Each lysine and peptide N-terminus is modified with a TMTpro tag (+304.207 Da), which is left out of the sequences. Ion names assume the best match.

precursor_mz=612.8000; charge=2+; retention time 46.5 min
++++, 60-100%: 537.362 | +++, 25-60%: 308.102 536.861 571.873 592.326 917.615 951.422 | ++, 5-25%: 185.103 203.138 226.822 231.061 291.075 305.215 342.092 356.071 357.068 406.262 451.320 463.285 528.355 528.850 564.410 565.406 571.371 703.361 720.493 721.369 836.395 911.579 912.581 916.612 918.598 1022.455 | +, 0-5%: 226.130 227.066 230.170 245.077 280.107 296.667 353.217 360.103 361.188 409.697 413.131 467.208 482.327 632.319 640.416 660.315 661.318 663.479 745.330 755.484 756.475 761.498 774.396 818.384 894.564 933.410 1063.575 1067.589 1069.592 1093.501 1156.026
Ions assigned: y2 (203.138), b1 (406.262), b2 (463.285), b3 (592.326), b4 (721.369), b5 (836.395), b6 (951.422), b7 (1022.455), b8 (1093.501), b4-H2O (703.361), b5-H2O (818.384), b6-H2O (933.410), internal EDD-H2O (342.092), internal EDD (360.103), cleaved tag (305.215)
Sequence: TGEEDDAAI 0.99
Chemical formula: C44[13C]7H82N10[15N]2O22; Theoretical neutral mass: 1223.5842 Da; Precursor error: +1.0 ppm; Explained intensity: 32%; Backbone bonds with an ion: 8 of 8; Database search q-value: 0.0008; Observed mass: 1223.585 Da; Order not fixed by the main ion series: none

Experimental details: Digestion: trypsin. What were the spectra measured on? Orbitrap Fusion Lumos.